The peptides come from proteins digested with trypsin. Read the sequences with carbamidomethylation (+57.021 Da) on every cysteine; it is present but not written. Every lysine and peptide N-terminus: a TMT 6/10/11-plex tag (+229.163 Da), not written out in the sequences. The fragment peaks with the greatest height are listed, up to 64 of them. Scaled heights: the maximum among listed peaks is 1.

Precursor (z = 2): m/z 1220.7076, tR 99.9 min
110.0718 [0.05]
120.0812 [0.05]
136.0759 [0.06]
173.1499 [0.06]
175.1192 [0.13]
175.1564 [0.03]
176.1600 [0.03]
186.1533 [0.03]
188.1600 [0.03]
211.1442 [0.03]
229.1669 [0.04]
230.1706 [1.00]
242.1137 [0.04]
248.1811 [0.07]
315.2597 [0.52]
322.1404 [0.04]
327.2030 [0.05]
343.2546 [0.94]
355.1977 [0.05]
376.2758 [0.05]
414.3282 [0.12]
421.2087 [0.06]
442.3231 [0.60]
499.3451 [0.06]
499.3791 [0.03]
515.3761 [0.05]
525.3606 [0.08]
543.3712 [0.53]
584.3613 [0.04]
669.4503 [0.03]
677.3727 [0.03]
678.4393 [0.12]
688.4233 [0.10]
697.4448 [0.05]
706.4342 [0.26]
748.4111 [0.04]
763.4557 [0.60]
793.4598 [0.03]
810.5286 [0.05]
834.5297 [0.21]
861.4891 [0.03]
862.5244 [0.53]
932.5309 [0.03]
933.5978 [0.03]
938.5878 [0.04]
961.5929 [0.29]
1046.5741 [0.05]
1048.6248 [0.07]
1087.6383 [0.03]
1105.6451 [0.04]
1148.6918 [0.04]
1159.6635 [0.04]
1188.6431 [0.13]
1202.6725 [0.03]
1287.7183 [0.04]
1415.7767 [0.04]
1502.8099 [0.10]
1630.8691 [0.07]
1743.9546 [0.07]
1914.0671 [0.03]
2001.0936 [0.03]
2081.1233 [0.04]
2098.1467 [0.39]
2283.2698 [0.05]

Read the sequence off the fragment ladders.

The uncharged mass of the precursor at m/z 1220.7076 (2+) is 2439.401 Da.

y series, read from the C-terminus, starting from water plus a proton (19.018):
y1 175.1192: +156.1014 = R
y? 677.3727: +502.2535 = an unread stretch
y? 748.4111: +71.0384 = A
y? 861.4891: +113.0780 = L/I
y? 932.5309: +71.0418 = A
y? 1046.5741: +114.0432 = N
y? 1159.6635: +113.0894 = L/I
y? 1287.7183: +128.0548 = Q
y? 1415.7767: +128.0584 = Q
y? 1502.8099: +87.0332 = S
y? 1630.8691: +128.0592 = Q
y? 1743.9546: +113.0855 = L/I
y? 1914.0671: +170.1125 = a mass that would fit A + V, or G + L/I
y? 2001.0936: +87.0265 = S
y? 2098.1467: +97.0531 = P
Gap from the last y ion to MH+: 342.26 = L/I with the terminal +229.16

Series: b; read from: N-terminus; start: a proton (1.007):
b1 343.2546: +342.2473 = L/I with the terminal +229.16
b? 584.3613: +241.1067 = an unread stretch
b? 697.4448: +113.0835 = L/I
b? 810.5286: +113.0838 = L/I
b? 938.5878: +128.0592 = Q

The complement of y 1914.0671 lies 57.01 from b 584.3613: G

Sequence with mass gaps: LPSGLLQSQQLNALA<502.2535>R. Any L could be I.

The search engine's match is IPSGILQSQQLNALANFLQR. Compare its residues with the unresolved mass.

502.2535 Da is NFLQ, whose residues add up to 502.254.
Calculated mass 2439.380 Da; observed 2439.401 Da.

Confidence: good
Interpreted peaks:
- Imm-F, 120.08
- y1, 175.12
- whole tag, 230.17
- internal PSG, 242.11
- a1, 315.26
- b1, 343.25
- internal PSGI, 355.20
- a3, 499.35
- b4, 584.36
- a5, 669.45
- y5, 677.37
- b5, 697.44
- y6, 748.41
- b6, 810.53
- y7, 861.49
- y8, 932.53
- b7, 938.59
- y9, 1046.57
- y10, 1159.66
- y11, 1287.72
- y12, 1415.78
- y13, 1502.81
- y14, 1630.87
- y15, 1743.95
- y17, 1914.07
- y18, 2001.09
- y19-NH3, 2081.12
- y19, 2098.15